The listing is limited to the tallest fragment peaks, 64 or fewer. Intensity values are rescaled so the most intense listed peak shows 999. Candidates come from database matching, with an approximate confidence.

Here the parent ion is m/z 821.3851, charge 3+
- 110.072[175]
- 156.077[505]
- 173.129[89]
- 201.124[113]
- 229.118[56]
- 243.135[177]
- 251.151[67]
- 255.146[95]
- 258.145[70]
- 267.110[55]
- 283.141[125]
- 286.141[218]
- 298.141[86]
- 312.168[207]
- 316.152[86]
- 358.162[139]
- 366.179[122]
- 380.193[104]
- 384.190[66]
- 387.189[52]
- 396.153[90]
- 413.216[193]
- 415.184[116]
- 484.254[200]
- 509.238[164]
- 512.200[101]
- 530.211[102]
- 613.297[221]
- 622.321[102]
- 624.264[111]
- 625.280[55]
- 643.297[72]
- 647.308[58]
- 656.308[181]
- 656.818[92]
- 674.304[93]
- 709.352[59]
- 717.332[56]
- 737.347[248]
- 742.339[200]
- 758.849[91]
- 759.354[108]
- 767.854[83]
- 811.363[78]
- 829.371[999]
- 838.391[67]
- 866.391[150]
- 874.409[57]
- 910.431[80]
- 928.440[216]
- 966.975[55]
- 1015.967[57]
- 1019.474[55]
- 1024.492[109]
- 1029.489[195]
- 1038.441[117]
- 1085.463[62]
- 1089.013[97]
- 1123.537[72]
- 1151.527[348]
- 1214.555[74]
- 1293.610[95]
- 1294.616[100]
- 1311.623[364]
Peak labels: 156.08 = y1 | 255.15 = y2 | 312.17 = y3 | 413.22 = y4 | 484.25 = y5 | 613.30 = y6 | 742.34 = y7 | 829.37 = y8 | 928.44 = y9 | 1029.49 = y10 | 1311.62 = y13 | 910.43 = y17++ | 966.98 = y18++ | 1024.49 = y19++ | 1089.01 = y20++ | 286.14 = b3 | 415.18 = b4 | 530.21 = b5 | 643.30 = b6 | 1038.44 = b9 | 1151.53 = b10 | 717.33 = b13++ | 767.85 = b14++ | 811.36 = y8-H2O | 1293.61 = y13-H2O | 647.31 = y13-H2O++ | 1015.97 = y19-NH3++ | 512.20 = b5-H2O | 625.28 = b6-H2O | 758.85 = b14-H2O++ | 258.15 = a3 | 387.19 = a4 | 1123.54 = a10 | 173.13 = int(TV-CO) | 201.12 = int(TV) | 229.12 = int(DL) | 243.14 = int(LE) | 251.15 = int(HL) | 267.11 = int(EH) | 283.14 = int(PGQ) | 298.14 = int(VSE-H2O) | 316.15 = int(VSE) | 358.16 = int(DLE) | 380.19 = int(EHL) | 384.19 = int(PGQT) | 396.15 = int(EEH) | 509.24 = int(LEEH) | 110.07 = immonium H | 759.35 = b14-H2O++ isotope | 1294.62 = y13-H2O isotope
Proposed sequence: GDLEDLEEHLPGQTVSEEATGVH
ID confidence: firm, 99%
PTMs: none
Calculated mass: 2461.1245 Da
Matched intensity: 83%
Backbone bonds with an ion: 16 of 22
Observed mass: 2461.133 Da
Order not fixed by the main ion series: G1-L3, E7-H9, P11-Q13

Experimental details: Material from Homo sapiens was analysed. The fragmentation method was HCD.